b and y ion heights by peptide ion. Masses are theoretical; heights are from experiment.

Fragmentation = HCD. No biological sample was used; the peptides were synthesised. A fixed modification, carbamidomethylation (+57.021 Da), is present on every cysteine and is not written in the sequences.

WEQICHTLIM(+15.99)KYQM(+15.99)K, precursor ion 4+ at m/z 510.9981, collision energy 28
147.113, 40 "y1"
294.148, 21 "y2"
316.129, 59 "b2"
357.186, 8 "y5^2"
422.207, 9 "y3"
430.704, 31 "y6^2"
442.230, 6 "y10^3"
444.188, 9 "b3"
486.241, 85 "b11^3"
487.246, 34 "y7^2"
495.573, 32 "y11^3"
533.268, 34 "y12^3"
543.788, 34 "y8^2"
575.954, 29 "y13^3"
585.270, 77 "y4"
594.312, 67 "y9^2"
618.969, 100 "y14^3"
632.293, 26 "b14^3"
662.841, 64 "y10^2"
713.365, 54 "y5"
742.857, 66 "y11^2"
799.399, 48 "y12^2"
860.400, 27 "y6"
973.485, 7 "y7"

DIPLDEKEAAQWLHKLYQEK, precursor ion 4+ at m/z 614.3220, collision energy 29
147.113, 2 "y1"
229.118, 9 "b2"
276.155, 1 "y2"
326.171, 3 "b3"
404.732, 1 "y6^2"
473.261, 1 "y7^2"
529.803, 1 "y8^2"
548.623, 1 "y13^3"
567.277, 1 "y4"
622.843, 1 "y9^2"
634.335, 3 "y15^3"
672.678, 5 "y16^3"
680.361, 1 "y5"
686.872, 1 "y10^2"
710.372, 6 "y17^3"
722.391, 1 "y11^2"
742.723, 100 "y18^3"
757.909, 3 "y12^2"
808.456, 1 "y6"
822.431, 2 "y13^2"
886.478, 1 "y14^2"
945.515, 1 "y7"
950.999, 1 "y15^2"
1008.513, 3 "y16^2"
1065.055, 1 "y17^2"

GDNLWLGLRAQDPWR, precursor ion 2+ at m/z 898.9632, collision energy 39
173.056, 4 "b2"
175.119, 45 "y1"
287.099, 17 "b3"
361.198, 2 "y2"
400.183, 10 "b4"
458.251, 100 "y3"
586.262, 4 "b5"
772.374, 2 "y6"
812.939, 4 "y13^2"
1025.553, 2 "b9"
1339.675, 23 "b12"

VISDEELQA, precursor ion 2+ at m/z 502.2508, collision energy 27
213.160, 29 "b2"
218.114, 18 "y2"
300.192, 9 "b3"
331.198, 10 "y3"
544.261, 11 "b5"
673.304, 100 "b6"
786.388, 32 "b7"

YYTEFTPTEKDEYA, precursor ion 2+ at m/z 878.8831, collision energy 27
253.118, 31 "y2"
327.134, 38 "b2"
428.182, 21 "b3"
476.717, 3 "y8^2"
557.224, 11 "b4"
625.283, 14 "y5"
688.306, 4 "b11^2"
704.293, 6 "b5"
715.820, 2 "y12^2"
752.828, 4 "b12^2"
754.325, 4 "y6"
805.340, 10 "b6"
855.373, 4 "y7"
952.426, 100 "y8"
1053.474, 46 "y9"
1200.542, 18 "y10"
1329.584, 11 "y11"
1375.605, 3 "b11"
1430.632, 22 "y12"
1504.648, 18 "b12"

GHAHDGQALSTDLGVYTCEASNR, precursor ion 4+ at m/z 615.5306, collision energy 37
175.119, 22 "y1"
195.088, 13 "b2"
266.125, 8 "b3"
289.162, 4 "y2"
352.149, 35 "b7^2"
359.169, 4 "b11^3"
368.656, 12 "y6^2"
376.194, 32 "y3"
387.668, 65 "b8^2"
419.180, 5 "y7^2"
444.210, 34 "b9^2"
447.231, 69 "y4"
487.726, 22 "b10^2"
518.211, 6 "b5"
576.274, 61 "y5"
595.763, 75 "b12^2"
652.305, 12 "b13^2"
680.816, 44 "b14^2"
703.291, 26 "b7"
730.350, 6 "b15^2"
736.304, 90 "y6"
774.328, 52 "b8"
837.352, 100 "y7"
887.412, 29 "b9"
974.444, 7 "b10"
1000.415, 56 "y8"
1156.505, 6 "y10"
1190.518, 6 "b12"
1360.624, 7 "b14"

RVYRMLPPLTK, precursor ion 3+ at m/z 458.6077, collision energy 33
147.113, 76 "y1"
248.160, 21 "y2"
256.177, 2 "b2"
288.174, 10 "b4^2"
353.694, 17 "b5^2"
410.237, 100 "b6^2"
458.763, 32 "b7^2"
507.289, 37 "b8^2"
555.350, 9 "y5"
563.831, 47 "b9^2"
614.355, 13 "b10^2"
819.466, 3 "b6"